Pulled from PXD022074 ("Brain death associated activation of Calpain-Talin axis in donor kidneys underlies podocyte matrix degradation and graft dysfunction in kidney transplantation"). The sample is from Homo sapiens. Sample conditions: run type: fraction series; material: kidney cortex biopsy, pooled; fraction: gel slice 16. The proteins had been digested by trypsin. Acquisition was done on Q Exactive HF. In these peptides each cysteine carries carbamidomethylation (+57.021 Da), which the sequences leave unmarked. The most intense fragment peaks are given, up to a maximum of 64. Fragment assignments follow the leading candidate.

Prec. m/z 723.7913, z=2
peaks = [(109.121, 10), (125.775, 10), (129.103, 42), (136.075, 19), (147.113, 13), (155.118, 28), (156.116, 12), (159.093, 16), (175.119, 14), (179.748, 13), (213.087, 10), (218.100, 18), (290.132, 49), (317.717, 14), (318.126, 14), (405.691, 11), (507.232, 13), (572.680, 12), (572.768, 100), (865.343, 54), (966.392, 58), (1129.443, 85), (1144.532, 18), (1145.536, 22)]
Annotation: {"y(1)": 175.119, "y(4)": 507.232, "y(8)": 865.343, "y(9)": 966.392, "y(10)": 1129.443, "b(2)": 318.126, "a(2)": 290.132, "Imm-Y": 136.075, "Imm-W": 159.093}
Top candidate: WMYTGGEDCTAR (0.90)
PTMs: only the fixed ones
Monoisotopic mass: 1445.5704 Da
Share of listed intensity explained: 49%
Bond coverage: 5 of 11
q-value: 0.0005
Protein match: Target of rapamycin complex subunit LST8 (MLST8, Q9BVC4)
Neutral mass: 1445.568 Da
Order not shown by the fragments: W1-M2, G5-D8, C9-A11